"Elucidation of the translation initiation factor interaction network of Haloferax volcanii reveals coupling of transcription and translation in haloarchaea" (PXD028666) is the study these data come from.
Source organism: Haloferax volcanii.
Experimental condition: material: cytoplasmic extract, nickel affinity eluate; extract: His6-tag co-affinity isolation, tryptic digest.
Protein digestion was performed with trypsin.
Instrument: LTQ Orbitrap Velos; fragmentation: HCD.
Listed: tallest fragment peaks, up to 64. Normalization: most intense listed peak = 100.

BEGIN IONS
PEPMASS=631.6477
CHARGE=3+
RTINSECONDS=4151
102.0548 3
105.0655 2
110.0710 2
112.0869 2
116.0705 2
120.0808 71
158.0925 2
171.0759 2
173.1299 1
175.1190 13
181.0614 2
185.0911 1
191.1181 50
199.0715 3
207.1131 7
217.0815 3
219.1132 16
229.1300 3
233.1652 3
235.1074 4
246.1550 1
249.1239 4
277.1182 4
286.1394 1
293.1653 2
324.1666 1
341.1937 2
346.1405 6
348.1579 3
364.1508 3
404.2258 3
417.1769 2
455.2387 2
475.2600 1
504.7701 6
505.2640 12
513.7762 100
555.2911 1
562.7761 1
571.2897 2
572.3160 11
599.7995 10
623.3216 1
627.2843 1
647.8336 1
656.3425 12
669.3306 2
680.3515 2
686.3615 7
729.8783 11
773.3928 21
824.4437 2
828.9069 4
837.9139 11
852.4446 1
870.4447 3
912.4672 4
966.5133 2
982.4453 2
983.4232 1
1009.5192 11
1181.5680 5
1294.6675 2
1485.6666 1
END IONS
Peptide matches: {"AFESFLGDPSRNPAGTAR": "very strong"}
Chemical formula: C82H125N25O27
Monoisotopic mass: 1891.9177 Da
Intensity explained: 93%
Measured neutral mass: 1891.921 Da
Order not shown by the fragments: A1-F2, P9-R11, G15-T16
Fragment assignments:
102.0548: imm. E
112.0869: imm. R-NH3
120.0808: imm. F
158.0925: y1-NH3
175.1190: y1
185.0911: internal-PS
191.1181: a2
199.0715: internal-ES-H2O
207.1131: internal-SF-CO
217.0815: internal-ES
219.1132: b2
229.1300: y2-NH3
235.1074: internal-SF
246.1550: y2
249.1239: internal-FE-CO
277.1182: internal-FE
286.1394: internal-LGD
341.1937: internal-PSR
346.1405: internal-FES-H2O
348.1579: b3
364.1508: internal-FES
404.2258: y4
417.1769: b4-H2O
455.2387: internal-PSRN
475.2600: y5
504.7701: y10-H2O++
505.2640: y10-NH3++
513.7762: y10++
555.2911: y6-NH3
562.7761: y11-NH3++
571.2897: y11++
572.3160: y6
599.7995: y12++
647.8336: y13-NH3++
656.3425: y13++
669.3306: y7-NH3
686.3615: y7
729.8783: y14++
773.3928: y15++
824.4437: y8-H2O
828.9069: y16-H2O++
837.9139: y16++
912.4672: y9-NH3
1009.5192: y10-NH3
1181.5680: y12-NH3